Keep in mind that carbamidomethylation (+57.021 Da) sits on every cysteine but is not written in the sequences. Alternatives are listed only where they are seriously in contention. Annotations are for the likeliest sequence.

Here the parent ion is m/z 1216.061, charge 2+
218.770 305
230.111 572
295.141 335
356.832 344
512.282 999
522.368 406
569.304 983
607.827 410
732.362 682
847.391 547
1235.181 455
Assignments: 512.282 y5+, 569.304 y6+ +G, 732.362 y7+ +Y, 847.391 y8+ +D
Best match: DTTQFLAEDLGMYVDYGPGPNK, 60%

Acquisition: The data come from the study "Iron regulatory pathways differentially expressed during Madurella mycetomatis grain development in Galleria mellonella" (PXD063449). The sample comes from Madurella mycetomatis. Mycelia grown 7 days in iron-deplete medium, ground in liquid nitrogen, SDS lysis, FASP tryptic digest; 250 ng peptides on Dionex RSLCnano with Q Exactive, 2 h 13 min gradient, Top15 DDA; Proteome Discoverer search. Sample details: strain: MM55; material: mycelia; treatment: iron limitation; time: 7 days; medium: iron-deplete yeast nitrogen base with glucose and glutamine, pH 6.5; extract: SDS lysate, FASP tryptic digest. Protease for the digest: trypsin. The instrument was Q Exactive, and the fragmentation method was HCD.